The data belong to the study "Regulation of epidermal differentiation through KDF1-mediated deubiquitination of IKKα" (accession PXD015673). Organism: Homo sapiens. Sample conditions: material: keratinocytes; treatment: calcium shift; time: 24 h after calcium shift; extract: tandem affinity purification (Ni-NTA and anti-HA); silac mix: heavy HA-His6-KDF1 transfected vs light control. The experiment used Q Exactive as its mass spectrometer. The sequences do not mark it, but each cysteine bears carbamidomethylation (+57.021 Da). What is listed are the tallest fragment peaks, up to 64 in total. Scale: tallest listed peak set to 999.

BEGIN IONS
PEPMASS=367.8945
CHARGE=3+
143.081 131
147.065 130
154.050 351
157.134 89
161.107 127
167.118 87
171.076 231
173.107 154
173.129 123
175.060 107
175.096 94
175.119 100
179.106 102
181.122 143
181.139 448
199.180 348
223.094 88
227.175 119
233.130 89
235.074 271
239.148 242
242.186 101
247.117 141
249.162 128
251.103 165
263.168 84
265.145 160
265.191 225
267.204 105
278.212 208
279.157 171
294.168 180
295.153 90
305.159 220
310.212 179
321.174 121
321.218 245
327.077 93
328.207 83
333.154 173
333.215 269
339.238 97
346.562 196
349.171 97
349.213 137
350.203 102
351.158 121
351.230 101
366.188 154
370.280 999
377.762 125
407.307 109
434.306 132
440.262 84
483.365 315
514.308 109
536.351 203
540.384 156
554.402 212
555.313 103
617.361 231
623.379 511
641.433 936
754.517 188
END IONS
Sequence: SM(ox)LLSAIGK(+4)R(+6) - 99%
Modified residues: oxidation on M2, a SILAC label on K9 and a heavy SILAC label on R10
Elemental formula: C40[13C]6H82[2H]4N14O14S
Monoisotopic mass: 1100.6621 Da
Precursor error: -0.4 ppm
Share of listed intensity explained: 38%
Bond coverage: 8 of 9
Protein match: ATP-binding cassette sub-family F member 2 (ABCF2, Q9UG63)
Species: Homo sapiens
Order not shown by the fragments: S1-M2
Ions assigned: 370.280 -> y3, 641.433 -> y6, 181.139 -> y1, 483.365 -> y4, 235.074 -> b2, 321.218 -> y6²⁺, 171.076 -> b2-CH4SO, 554.402 -> y5, 346.562 -> parent-CH4SO³⁺, 754.517 -> y7, 434.306 -> y8²⁺, 377.762 -> y7²⁺, 555.313 -> b6-CH4SO, 242.186 -> y4²⁺, 157.134 -> y2²⁺